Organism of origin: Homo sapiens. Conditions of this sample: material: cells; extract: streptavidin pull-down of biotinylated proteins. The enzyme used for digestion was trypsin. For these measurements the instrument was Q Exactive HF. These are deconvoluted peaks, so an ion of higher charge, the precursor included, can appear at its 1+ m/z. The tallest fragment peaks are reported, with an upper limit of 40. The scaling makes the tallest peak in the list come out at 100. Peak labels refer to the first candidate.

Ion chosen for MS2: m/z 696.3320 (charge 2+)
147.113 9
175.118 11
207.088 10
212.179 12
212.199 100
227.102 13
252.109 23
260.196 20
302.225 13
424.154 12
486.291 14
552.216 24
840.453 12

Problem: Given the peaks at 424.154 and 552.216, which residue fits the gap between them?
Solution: With a residue mass of 128.059, glutamine (Q) matches the gap of 128.062.

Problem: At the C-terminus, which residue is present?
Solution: Lysine, symbol K.

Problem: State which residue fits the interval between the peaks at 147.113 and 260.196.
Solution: The distance between the peaks is 113.083, which fits the residue mass of leucine or isoleucine (L/I), 113.084.

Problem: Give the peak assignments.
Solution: 147.113 is y1; 227.102 is int PE; 252.109 is b2; 260.196 is y2; 424.154 is b4; 486.291 is y4; 552.216 is b5; 840.453 is y7

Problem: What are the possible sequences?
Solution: {"HNGDQPEQPELK": 0.99}

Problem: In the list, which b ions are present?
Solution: b2, b4 and b5.